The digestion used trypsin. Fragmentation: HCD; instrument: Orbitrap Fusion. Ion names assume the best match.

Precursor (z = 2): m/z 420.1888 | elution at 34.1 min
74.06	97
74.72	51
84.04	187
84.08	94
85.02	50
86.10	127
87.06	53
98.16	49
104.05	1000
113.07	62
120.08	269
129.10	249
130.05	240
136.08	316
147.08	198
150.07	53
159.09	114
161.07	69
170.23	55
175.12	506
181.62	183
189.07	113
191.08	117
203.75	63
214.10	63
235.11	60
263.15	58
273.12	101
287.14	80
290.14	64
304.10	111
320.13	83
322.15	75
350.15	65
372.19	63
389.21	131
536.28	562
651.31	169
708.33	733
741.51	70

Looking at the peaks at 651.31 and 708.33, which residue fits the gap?
The gap is 57.02, which matches glycine (G), residue mass 57.02.

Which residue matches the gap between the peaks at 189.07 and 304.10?
The gap comes to 115.03. The residue that fits is aspartate (D), residue mass 115.03.

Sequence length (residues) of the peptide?
Number of residues: 7.

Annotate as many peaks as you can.
104.05 imm. M; 120.08 imm. F; 161.07 a2; 175.12 y1; 189.07 b2; 273.12 y2-NH3; 290.14 y2; 304.10 b3; 320.13 internal-GDF; 372.19 y3-NH3; 389.21 y3; 536.28 y4; 651.31 y5; 708.33 y6

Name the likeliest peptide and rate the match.
MGDFVDR
Assignment confidence: very strong

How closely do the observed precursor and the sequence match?
Calculated m/z 420.1894 implies an error of -1.5 ppm.

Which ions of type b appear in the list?
b2 and b3.